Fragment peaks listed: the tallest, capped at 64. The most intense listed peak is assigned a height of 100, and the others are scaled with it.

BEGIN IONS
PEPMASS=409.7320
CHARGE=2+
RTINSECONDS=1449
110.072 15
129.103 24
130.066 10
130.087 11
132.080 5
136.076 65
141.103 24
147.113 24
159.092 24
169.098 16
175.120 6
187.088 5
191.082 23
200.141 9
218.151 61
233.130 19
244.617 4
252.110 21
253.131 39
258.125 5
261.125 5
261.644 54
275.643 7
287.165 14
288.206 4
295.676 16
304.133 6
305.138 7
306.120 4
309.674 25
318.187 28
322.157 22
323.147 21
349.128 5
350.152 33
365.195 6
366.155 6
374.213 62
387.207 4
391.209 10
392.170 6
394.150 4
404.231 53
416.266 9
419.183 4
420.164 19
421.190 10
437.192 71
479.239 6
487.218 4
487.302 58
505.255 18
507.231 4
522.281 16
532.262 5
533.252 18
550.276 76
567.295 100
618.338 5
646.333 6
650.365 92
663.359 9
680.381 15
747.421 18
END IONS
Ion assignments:
* 136.076 = Y immonium
* 141.103 = a2
* 169.098 = b2
* 175.120 = y1
* 288.206 = y2
* 374.213 = y6²⁺
* 416.266 = y3
* 487.302 = y4
* 650.365 = y5
* 747.421 = y6
Sequence: APYAQLR
Reliability: confident
Other possibilities: nothing close
Formula: C37H59N11O10; Monoisotopic mass: 817.4446 Da; Explained intensity: 26%; Bonds covered: 6 of 6; Measured neutral mass: 817.449 Da

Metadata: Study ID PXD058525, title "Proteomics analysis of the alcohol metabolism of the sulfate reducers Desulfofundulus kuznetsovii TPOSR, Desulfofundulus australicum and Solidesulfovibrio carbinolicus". Sample details: material: cells; genotype: wild type; treatment: electron donor: ethanol; dose: 20 mM; medium: sulfate basal medium with cobalt and vitamin B12; time: mid-exponential phase. Proteins were proteolysed with trypsin. The peptide ions were fragmented by HCD; the mass spectrometer was Orbitrap Exploris 480.